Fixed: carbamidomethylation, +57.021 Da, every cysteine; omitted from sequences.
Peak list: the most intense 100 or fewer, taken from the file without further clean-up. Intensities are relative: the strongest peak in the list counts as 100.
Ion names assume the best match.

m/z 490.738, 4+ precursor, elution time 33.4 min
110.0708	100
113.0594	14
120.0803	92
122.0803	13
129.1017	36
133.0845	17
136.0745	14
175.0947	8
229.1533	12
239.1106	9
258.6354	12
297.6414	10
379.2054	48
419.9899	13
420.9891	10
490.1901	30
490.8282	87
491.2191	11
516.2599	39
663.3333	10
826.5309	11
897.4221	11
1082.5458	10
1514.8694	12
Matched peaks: y3 379.2054 | y4 516.2599 | y4^2 258.6354 | y5 663.3333 | y7 897.4221 | b2 239.1106 | imm(H) 110.0708 | imm(F) 120.0803
Suggested sequence: HTM(ox)VHEQIASFFHGFR [high]
Mods: oxidation on M3
Chemical formula: C89H126N26O23S
Monoisotopic mass: 1958.9210 Da
Bonds covered: 5 of 15
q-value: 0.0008
From protein: Citrate synthase (VC_2092, Q9KQA8)
Residues: 113-128
Neutral mass: 1958.923 Da

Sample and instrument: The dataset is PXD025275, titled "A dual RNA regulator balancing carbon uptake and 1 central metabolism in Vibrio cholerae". Origin (species): Vibrio cholerae O1 biovar El Tor str. N16961. Proteins were proteolysed with trypsin. Precursors were fragmented using HCD; instrument: Q Exactive Plus.